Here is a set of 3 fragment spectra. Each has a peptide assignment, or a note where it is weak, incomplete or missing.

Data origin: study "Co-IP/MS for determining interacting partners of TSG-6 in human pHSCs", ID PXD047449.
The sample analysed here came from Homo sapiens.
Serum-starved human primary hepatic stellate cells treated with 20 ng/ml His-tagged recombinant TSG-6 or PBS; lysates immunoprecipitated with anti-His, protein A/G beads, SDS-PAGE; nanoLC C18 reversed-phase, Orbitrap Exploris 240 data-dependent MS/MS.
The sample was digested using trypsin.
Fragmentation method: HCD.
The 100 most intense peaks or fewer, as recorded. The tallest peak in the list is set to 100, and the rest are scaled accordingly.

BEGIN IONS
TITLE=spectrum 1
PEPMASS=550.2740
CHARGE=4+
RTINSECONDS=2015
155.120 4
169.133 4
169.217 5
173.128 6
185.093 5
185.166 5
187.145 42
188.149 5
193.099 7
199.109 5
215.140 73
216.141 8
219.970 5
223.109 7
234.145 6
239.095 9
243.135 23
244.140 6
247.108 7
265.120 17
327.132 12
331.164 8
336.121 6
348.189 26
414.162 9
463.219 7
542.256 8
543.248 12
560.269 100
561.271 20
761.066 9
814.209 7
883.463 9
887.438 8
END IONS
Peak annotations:
- y2 +SK, 234.145
- y3 +N, 348.189
- y5 +PD, 560.269
- y8 +DLV, 887.438
- b2 +LE, 243.135
- b4 +YG, 463.219
- y3-17, 331.164
- y4-18^2, 223.109
- y5-18, 542.256
- y5-17, 543.248
- a2, 215.140
- int. PDN, 327.132
- int. YGD, 336.121
- int. PDNS, 414.162
- a2 iso1, 216.141
- b2 iso1, 244.140
- y5 iso1, 561.271
Putative IDs: {"LEYGDNAEKYKDLVPDNSK": 0.90}
Share of listed intensity explained: 69%; Order not fixed by the main ion series: L1-E2, Y3-G4, D5-K11, D12-V14, P15-D16, S18-K19

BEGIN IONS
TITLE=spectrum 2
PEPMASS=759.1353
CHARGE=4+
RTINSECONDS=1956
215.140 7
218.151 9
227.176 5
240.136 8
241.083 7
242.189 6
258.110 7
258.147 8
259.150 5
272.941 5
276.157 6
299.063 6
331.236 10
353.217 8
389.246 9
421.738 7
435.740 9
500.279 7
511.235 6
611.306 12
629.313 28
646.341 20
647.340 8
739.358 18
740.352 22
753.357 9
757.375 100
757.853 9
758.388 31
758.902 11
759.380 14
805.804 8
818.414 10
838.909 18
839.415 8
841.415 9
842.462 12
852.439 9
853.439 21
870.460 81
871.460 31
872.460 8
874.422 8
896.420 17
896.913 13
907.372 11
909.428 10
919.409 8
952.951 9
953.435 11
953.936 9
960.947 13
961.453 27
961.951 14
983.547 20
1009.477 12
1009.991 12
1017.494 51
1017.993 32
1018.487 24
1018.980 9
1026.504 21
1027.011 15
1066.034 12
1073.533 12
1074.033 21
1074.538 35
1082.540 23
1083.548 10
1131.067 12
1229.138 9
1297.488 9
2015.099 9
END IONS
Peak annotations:
- y6, 757.375
- b5, 500.279
- b8 +IQE, 870.460
- b8^2, 435.740
- b19^2, 1082.540
- y5-17, 611.306
- y6-18, 739.358
- y6-17, 740.352
- b8-18, 852.439
- b8-17, 853.439
- b19-18^2, 1073.533
- a8, 842.462
- b8 iso1, 871.460
- b8 iso2, 872.460
- b19-18^2 iso1, 1074.033
- b19-18^2 iso2, 1074.538
Putative IDs: {"VKGTNIQENEYVKMGAYHTIELEPNR": 0.60}

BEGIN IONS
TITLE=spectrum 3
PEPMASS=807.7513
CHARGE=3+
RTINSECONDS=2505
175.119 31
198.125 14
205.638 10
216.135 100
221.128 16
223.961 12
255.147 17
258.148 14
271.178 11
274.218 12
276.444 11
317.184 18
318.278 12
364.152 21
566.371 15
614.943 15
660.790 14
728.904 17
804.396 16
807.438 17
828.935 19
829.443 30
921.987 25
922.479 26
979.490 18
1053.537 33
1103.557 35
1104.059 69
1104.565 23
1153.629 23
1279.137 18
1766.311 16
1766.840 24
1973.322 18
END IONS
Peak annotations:
- y1 +R, 175.119
- y10, 1153.629
- y12^2 +FR, 728.904
- y15^2 +WAE, 921.987
- y16^2 +D, 979.490
- y18^2 +TF, 1103.557
- b2 +SK, 216.135
- b3 +T, 317.184
- b2-18, 198.125
- int. TFD, 364.152
- y18^2 iso1, 1104.059
- y18^2 iso2, 1104.565
Putative IDs: {"SKTFDWAEFRPIQQALAQER": 0.90}
Share of listed intensity explained: 51%; Order not fixed by the main ion series: S1-K2, W6-E8, F9-R10, P11-E19